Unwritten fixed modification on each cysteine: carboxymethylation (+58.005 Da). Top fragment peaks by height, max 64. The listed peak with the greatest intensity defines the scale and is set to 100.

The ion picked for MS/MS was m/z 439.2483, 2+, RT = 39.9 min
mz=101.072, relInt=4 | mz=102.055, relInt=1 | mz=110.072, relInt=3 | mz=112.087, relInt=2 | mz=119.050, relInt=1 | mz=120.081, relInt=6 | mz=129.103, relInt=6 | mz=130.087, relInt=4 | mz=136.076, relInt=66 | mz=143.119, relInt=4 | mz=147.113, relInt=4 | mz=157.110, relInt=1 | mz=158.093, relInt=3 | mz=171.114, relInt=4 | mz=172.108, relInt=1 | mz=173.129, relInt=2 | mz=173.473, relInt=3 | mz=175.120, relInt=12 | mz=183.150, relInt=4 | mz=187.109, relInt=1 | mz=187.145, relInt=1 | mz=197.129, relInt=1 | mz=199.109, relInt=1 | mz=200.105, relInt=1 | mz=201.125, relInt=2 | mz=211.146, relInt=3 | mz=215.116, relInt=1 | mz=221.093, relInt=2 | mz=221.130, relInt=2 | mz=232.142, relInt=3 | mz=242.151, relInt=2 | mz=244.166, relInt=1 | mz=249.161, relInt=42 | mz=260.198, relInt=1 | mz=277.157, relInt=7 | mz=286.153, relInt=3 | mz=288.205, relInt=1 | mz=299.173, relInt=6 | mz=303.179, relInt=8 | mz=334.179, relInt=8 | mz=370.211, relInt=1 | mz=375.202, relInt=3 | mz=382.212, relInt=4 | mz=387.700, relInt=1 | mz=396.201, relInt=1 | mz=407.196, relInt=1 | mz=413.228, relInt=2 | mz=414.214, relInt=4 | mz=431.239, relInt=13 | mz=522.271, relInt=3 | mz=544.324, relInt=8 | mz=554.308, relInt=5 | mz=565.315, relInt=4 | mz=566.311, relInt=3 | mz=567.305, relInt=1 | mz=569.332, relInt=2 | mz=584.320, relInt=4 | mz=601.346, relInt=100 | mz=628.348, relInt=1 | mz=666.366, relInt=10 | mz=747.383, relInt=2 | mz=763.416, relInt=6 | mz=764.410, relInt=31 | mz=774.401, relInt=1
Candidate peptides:
* LYGLQAGR (confidence 99%)
Mods: none
Calculated mass: 876.4818 Da
Intensity explained: 79%
Cleavages seen: 7 of 7
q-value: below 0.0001
Protein match: Actin nucleation-promoting factor WAS (Was, P70315)
Protein's organism: Mus musculus
Residues the ladder does not order: none
Identified fragments:
- 101.072: imm. Q
- 112.087: imm. R-NH3
- 136.076: imm. Y
- 143.119: internal GL-CO
- 157.110: y1-H2O
- 158.093: y1-NH3
- 171.114: internal GL
- 172.108: internal QA-CO
- 175.120: y1
- 200.105: internal QA
- 215.116: y2-NH3
- 221.093: internal YG
- 232.142: y2
- 242.151: internal LQ
- 249.161: a2
- 277.157: b2
- 286.153: y3-NH3
- 299.173: internal GLQ
- 303.179: y3
- 334.179: b3
- 370.211: internal GLQA
- 413.228: y4-H2O
- 414.214: y4-NH3
- 431.239: y4
- 544.324: y5
- 584.320: y6-NH3
- 601.346: y6
- 628.348: b6-H2O
- 747.383: y7-NH3
- 764.410: y7

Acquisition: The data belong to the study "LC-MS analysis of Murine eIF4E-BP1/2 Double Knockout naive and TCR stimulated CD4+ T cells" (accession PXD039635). The sample is from Mus musculus. Recorded for this sample: material: CD4+ T cells. Proteolytic enzyme: trypsin. The mass spectrometer was Orbitrap Fusion.